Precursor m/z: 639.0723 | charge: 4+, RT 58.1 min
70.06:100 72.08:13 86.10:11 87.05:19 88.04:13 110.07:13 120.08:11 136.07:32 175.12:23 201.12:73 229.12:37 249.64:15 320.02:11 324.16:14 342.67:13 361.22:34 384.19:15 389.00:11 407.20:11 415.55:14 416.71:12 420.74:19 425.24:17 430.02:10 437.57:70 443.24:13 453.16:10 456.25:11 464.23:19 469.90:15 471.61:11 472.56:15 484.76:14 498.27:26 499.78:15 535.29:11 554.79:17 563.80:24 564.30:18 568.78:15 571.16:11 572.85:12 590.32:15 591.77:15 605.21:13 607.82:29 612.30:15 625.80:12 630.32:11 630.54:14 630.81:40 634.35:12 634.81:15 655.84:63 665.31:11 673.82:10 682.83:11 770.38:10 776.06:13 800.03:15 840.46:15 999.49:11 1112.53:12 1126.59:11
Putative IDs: {"EVTLVHSFTDNPSGASATQIHSVR": "firm"}
Formula: C109H173N33O38
Calculated mass: 2552.2619 Da
Precursor error: -0.7 ppm
Matched intensity: 55%
Backbone bonds with an ion: 12 of 23
Protein: Stress response protein-like protein (usp, I3R2Y5)
Order taken from the database: E1-V2, T3-L4, V5-T9, D10-N11, P12-S13, T18-I20, S22-V23
Peak identities: 175.12 [y1 +R] | 361.22 [y3 +SV] | 498.27 [y4 +H] | 249.64 [y4++] | 840.46 [y7 +TQI] | 420.74 [y7++] | 456.25 [y8++ +A] | 499.78 [y9++ +S] | 535.29 [y10++ +A] | 1126.59 [y11 +G] | 563.80 [y11++] | 655.84 [y13++ +PS] | 437.57 [y13+++] | 770.38 [y15++ +DN] | 229.12 [b2 +EV] | 443.24 [b4 +TL] | 554.79 [y11-H2O++] | 425.24 [b4-H2O] | 201.12 [a2] | 634.81 [parent-NH3++++] | 70.06 [P immonium] | 72.08 [V immonium] | 86.10 [L/I immonium] | 87.05 [N immonium] | 110.07 [H immonium] | 120.08 [F immonium]

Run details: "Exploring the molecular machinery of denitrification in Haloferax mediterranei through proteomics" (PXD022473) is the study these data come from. Species: Haloferax mediterranei ATCC 33500. The sample: strain: R-4 (ATCC 33500); material: membrane fraction (detergent micelles); genotype: wild type; treatment: anaerobic with 50 mM nitrate (denitrifying); time: 6 days anaerobic incubation; medium: 20% salt water with 0.5% yeast extract; extract: Triton X-100 solubilised membrane proteins; method: reversed-phase peptide LC, positive ESI QTOF, Auto MS/MS. enzyme=trypsin. Precursors were fragmented using CID.